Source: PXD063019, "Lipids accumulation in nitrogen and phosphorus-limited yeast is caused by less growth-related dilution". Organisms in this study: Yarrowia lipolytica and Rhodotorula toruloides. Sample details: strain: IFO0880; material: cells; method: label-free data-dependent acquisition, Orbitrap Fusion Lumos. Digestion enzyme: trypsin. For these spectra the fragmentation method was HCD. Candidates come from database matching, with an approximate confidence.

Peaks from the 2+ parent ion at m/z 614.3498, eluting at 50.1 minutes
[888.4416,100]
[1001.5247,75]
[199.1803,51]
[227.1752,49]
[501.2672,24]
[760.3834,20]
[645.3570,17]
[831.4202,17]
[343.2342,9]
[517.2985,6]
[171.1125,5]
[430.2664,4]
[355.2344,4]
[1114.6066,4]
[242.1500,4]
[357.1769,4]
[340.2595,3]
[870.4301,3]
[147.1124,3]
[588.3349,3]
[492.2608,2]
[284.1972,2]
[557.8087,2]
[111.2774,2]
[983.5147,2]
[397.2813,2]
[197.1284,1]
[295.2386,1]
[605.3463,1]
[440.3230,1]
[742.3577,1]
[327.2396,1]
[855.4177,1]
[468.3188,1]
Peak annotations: y1 +K 147.11, y3 +PV 343.23, y4 +S 430.27, y5 +S 517.30, y6 +A 588.33, y7 +G 645.36, y8 +D 760.38, y9 +A 831.42, y10 +G 888.44, y11 +I 1001.52, y11^2 501.27, y12 +L 1114.61, y12^2 557.81, b2 +LL 227.18, b3 +I 340.26, b4 +G 397.28, b5 +A 468.32, y10-H2O 870.43, y11-H2O 983.51, y11-H2O^2 492.26, a2 199.18, a5 440.32, parent-H2O^2 605.35, int IG 171.11, int PV 197.13, int IGA 242.15, int LIG 284.20, int LIGA 355.23, int IGAD 357.18
Leading candidate: LLIGADGASSPVK [very high, 99%]
Molecular formula: C54H94N14O18 | Calculated mass: 1226.6871 Da | Share of listed intensity explained: 98% | Bond coverage: 11 of 12 | Neutral mass: 1226.685 Da | Residues the ladder does not order: P11-V12